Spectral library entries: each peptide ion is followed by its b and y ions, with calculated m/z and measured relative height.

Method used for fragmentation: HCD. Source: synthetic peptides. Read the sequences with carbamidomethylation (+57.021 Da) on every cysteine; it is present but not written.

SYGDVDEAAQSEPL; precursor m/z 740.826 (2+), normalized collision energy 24
132.102 5 = y1
229.155 100 = y2
251.103 2 = b2
423.151 2 = b4
573.288 2 = y5
766.289 3 = b7
837.326 5 = b8
908.363 5 = b9
1036.422 7 = b10
1123.454 4 = b11
1252.496 14 = b12

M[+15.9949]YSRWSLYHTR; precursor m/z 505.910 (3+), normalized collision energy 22
175.119 5 = y1
207.116 18 = y3^2+
276.167 15 = y2
277.623 3 = b4^2+
288.648 33 = y4^2+
311.106 11 = b2
345.190 11 = y5^2+
370.663 6 = b5^2+
388.706 6 = y6^2+
398.138 2 = b3
413.226 69 = y3
414.179 29 = b6^2+
470.721 21 = b7^2+
481.746 4 = y7^2+
552.253 7 = b8^2+
554.239 3 = b4
559.796 9 = y8^2+
576.289 76 = y4
603.312 100 = y9^2+
620.782 11 = b9^2+
671.306 3 = b10^2+
684.844 47 = y10^2+
689.373 22 = y5
740.318 3 = b5
776.405 6 = y6
827.350 16 = b6
940.435 26 = b7
962.484 1 = y7
1103.498 7 = b8

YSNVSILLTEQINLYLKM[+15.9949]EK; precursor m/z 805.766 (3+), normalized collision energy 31
147.113 31 = y1
251.103 60 = b2
365.146 100 = b3
423.191 25 = y3
464.214 38 = b4
551.286 23 = y4
664.370 29 = y5
712.876 16 = y11^2+
763.400 49 = y12^2+
819.942 65 = y13^2+
827.433 39 = y6
876.484 79 = y14^2+
933.026 24 = y15^2+
940.517 20 = y7
976.542 75 = y16^2+
1054.560 47 = y8
1167.644 25 = y9
1525.793 19 = y12

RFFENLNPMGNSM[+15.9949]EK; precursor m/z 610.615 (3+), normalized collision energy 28
147.113 7 = y1
212.099 13 = y3^2+
276.155 2 = y2
290.648 2 = b4^2+
304.177 3 = b2
347.669 5 = b5^2+
404.211 6 = b6^2+
423.191 9 = y3
451.245 17 = b3
455.194 89 = y8^2+
461.233 7 = b7^2+
509.759 7 = b8^2+
512.215 5 = y9^2+
580.288 25 = b4
624.266 3 = y5
681.287 57 = y6
694.331 100 = b5
807.415 57 = b6
812.328 24 = y7
909.380 94 = y8
921.458 69 = b7
1023.423 8 = y9

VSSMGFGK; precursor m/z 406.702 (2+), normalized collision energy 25
147.113 2 = y1
187.108 24 = b2
204.134 8 = y2
274.140 1 = b3
313.652 1 = y6^2+
351.203 5 = y3
357.168 1 = y7^2+
408.224 17 = y4
539.265 12 = y5
626.297 73 = y6
713.329 100 = y7

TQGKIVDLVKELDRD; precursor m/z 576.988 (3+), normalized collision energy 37
134.045 12 = y1
230.114 35 = b2
287.135 5 = b3
290.146 37 = y2
388.201 23 = y6^2+
405.173 7 = y3
415.230 10 = b4
494.277 10 = y8^2+
518.257 40 = y4
528.314 15 = b5
551.791 10 = y9^2+
601.325 19 = y10^2+
627.382 6 = b6
647.299 99 = y5
657.867 19 = y11^2+
721.914 8 = y12^2+
742.409 20 = b7
750.425 21 = y13^2+
775.394 100 = y6
855.493 8 = b8
874.463 35 = y7
987.547 23 = y8
1102.574 33 = y9
1201.642 29 = y10
1314.726 5 = y11

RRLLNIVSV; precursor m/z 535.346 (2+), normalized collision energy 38
118.086 12 = y1
205.118 46 = y2
270.192 3 = b4^2+
304.187 2 = y3
327.214 100 = b5^2+
383.756 75 = b6^2+
426.294 2 = b3
433.290 50 = b7^2+
476.806 24 = b8^2+
539.378 3 = b4
653.421 22 = b5
766.505 20 = b6
865.573 5 = b7
913.583 2 = y8

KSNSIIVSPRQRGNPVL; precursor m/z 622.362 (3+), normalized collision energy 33
132.102 5 = y1
216.134 5 = b2
231.170 2 = y2
328.223 3 = y3
330.177 1 = b3
417.209 1 = b4
518.804 3 = y9^2+
530.293 2 = b5
541.819 1 = b10^2+
562.320 4 = y10^2+
611.854 10 = y11^2+
643.377 2 = b6
668.396 24 = y12^2+
712.410 1 = b13^2+
724.938 14 = y13^2+
742.446 1 = b7
768.454 21 = y14^2+
783.447 1 = y7
817.958 2 = b15^2+
825.476 40 = y15^2+
868.992 100 = y16^2+

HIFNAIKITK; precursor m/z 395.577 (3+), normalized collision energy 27
147.113 31 = y1
245.173 10 = y4^2+
248.160 48 = y2
251.150 52 = b2
256.634 9 = b4^2+
292.153 4 = b5^2+
301.715 6 = y5^2+
337.234 5 = y6^2+
361.245 37 = y3
394.255 2 = y7^2+
398.219 24 = b3
467.790 17 = y8^2+
469.285 10 = b8^2+
489.340 72 = y4
512.262 59 = b4
519.808 5 = b9^2+
524.332 10 = y9^2+
583.299 100 = b5
602.424 22 = y5
673.461 9 = y6
696.383 29 = b6
787.504 13 = y7
824.478 2 = b7
934.572 4 = y8

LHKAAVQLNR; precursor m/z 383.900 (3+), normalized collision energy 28
175.119 19 = y1
251.150 28 = b2
261.163 7 = b5^2+
265.656 4 = y4^2+
289.162 33 = y2
310.698 12 = b6^2+
402.246 100 = y3
450.275 43 = y8^2+
450.282 43 = b4
518.804 57 = y9^2+
521.319 22 = b5
530.305 80 = y4
620.388 11 = b6
629.373 8 = y5
771.447 28 = y7